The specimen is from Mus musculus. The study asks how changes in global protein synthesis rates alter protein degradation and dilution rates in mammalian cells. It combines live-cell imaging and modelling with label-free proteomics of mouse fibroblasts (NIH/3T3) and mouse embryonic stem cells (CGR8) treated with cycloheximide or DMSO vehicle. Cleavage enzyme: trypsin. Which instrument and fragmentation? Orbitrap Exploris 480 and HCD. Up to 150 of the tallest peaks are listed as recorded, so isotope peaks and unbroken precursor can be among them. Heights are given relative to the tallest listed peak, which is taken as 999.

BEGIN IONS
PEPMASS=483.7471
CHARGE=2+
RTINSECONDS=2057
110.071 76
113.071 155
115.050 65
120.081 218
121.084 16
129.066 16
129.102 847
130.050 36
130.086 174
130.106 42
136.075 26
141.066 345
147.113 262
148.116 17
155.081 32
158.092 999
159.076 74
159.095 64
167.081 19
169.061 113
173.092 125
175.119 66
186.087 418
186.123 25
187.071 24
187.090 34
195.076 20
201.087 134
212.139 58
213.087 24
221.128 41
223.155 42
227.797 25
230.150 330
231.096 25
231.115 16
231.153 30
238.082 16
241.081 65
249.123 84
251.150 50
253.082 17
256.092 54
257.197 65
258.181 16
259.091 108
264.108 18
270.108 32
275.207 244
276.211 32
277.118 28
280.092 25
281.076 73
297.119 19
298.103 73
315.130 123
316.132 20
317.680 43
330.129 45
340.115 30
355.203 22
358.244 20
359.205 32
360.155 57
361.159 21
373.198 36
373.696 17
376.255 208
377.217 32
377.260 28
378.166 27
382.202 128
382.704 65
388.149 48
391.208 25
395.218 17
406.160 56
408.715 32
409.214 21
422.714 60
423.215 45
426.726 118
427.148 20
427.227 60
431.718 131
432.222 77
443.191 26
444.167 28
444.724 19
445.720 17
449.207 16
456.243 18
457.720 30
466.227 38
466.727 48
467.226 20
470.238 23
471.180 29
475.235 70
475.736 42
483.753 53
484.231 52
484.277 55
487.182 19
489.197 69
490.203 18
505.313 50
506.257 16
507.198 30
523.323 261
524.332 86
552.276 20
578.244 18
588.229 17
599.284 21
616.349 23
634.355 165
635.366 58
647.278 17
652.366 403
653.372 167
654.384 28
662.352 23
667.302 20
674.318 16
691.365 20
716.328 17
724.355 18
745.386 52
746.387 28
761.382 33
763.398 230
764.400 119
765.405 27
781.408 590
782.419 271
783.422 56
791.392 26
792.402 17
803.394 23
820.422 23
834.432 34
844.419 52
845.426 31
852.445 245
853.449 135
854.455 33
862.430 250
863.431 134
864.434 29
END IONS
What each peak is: {"120.08": "immonium F", "121.08": "immonium F 13C", "129.10": "y(1)-H2O", "130.09": "y(1)-NH3", "130.11": "y(1)-H2O 13C", "147.11": "y(1)", "148.12": "y(1) 13C", "158.09": "a(2)", "159.10": "a(2) 13C", "169.06": "b(2)-NH3", "173.09": "int(AE-CO)", "186.09": "b(2)", "187.09": "b(2) 13C", "201.09": "int(AE)", "212.14": "int(TK-H2O)", "221.13": "int(FT-CO)", "230.15": "int(TK)", "231.10": "int(EE-CO)", "231.15": "int(TK) 13C", "241.08": "int(EE-H2O)", "249.12": "int(FT)", "257.20": "y(2)-H2O", "258.18": "y(2)-NH3", "259.09": "int(EE)", "275.21": "y(2)", "276.21": "y(2) 13C", "277.12": "int(EF)", "297.12": "b(3)-H2O", "298.10": "b(3)-NH3", "315.13": "b(3)", "316.13": "b(3) 13C", "317.68": "y(5)-H2O²⁺", "330.13": "int(AEE)", "358.24": "y(3)-H2O", "359.21": "int(FTK-H2O)", "360.16": "int(EFT-H2O)", "361.16": "int(EFT-H2O) 13C", "376.26": "y(3)", "377.22": "int(FTK)", "377.26": "y(3) 13C", "378.17": "int(EFT)", "382.20": "y(6)-H2O²⁺", "382.70": "y(6)-H2O²⁺ 13C", "388.15": "int(EEF-H2O)", "391.21": "y(6)²⁺", "406.16": "int(EEF)", "426.73": "y(7)²⁺", "427.15": "b(4)-NH3", "427.23": "y(7)²⁺ 13C", "444.17": "b(4)", "475.24": "p-NH3²⁺", "475.74": "p-NH3²⁺ 13C", "505.31": "y(4)-H2O", "506.26": "int(EFTK)", "523.32": "y(4)", "634.36": "y(5)-H2O", "652.37": "y(5)", "653.37": "y(5) 13C", "763.40": "y(6)-H2O", "764.40": "y(6)-H2O 13C", "765.41": "y(6)-H2O 13C2", "781.41": "y(6)", "782.42": "y(6) 13C", "783.42": "y(6) 13C2", "834.43": "y(7)-H2O", "852.45": "y(7)", "853.45": "y(7) 13C", "854.46": "y(7) 13C2"}
Match: NAEEFTKK (0.99)
Modifications: none
Mass error: -2.2 ppm
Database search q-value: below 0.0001
Protein: Ubiquitin-conjugating enzyme E2 L3 (Ube2l3, P68037)
Protein's organism: Mus musculus